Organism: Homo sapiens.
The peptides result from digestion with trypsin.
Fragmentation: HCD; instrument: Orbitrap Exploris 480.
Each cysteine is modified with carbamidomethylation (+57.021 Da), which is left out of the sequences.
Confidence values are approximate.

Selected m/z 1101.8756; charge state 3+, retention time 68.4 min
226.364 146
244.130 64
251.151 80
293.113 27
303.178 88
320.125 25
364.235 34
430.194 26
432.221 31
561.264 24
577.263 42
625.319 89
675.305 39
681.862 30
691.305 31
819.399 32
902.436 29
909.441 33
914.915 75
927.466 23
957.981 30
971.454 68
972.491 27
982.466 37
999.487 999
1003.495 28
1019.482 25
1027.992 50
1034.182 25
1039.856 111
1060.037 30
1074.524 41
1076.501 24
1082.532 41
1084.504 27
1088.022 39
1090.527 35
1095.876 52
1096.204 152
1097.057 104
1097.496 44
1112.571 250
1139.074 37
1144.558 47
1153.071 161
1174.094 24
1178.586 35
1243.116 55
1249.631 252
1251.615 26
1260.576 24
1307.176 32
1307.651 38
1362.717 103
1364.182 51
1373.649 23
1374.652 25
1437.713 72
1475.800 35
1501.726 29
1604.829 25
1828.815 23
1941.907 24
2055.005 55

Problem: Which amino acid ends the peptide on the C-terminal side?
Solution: Arginine, i.e. R.

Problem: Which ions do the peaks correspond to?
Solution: 303.178: y2 +QR | 432.221: y3 +E | 561.264: y4 +E | 675.305: y5 +N | 902.436: y7 +NL | 999.487: y8 +P | 1112.571: y9 +L | 1249.631: y10 +H | 625.319: y10++ | 1362.717: y11 +L | 681.862: y11++ | 1475.800: y12 +I | 1604.829: y13 +E | 957.981: y15++ +FY | 1178.586: y19++ | 1243.116: y20++ +E | 1364.182: y22++ +NK | 1437.713: y23++ +F | 1039.856: y25+++ +N[Deamidated]K | 430.194: b4 | 577.263: b5 +F | 691.305: b6 +N | 819.399: b7 +K | 1076.501: b9 +EQ | 1828.815: b15 | 914.915: b15++ | 1941.907: b16 +I | 971.454: b16++ | 2055.005: b17 +L | 1027.992: b17++ | 1153.071: b19++ +HL | 982.466: y8-NH3 | 1019.482: b17-NH3++ | 1088.022: b18-NH3++ | 1144.558: b19-NH3++ | 1095.876: precursor-H2O+++ | 1096.204: precursor-NH3+++ | 244.130: N[Deamidated]K internal | 251.151: LH internal | 293.113: YE internal | 364.235: ILH internal

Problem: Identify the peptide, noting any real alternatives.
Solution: ADN[Deamidated]KFNKEQQNAFYEILHLPNLNEEQR
ID confidence: fairly confident, 95%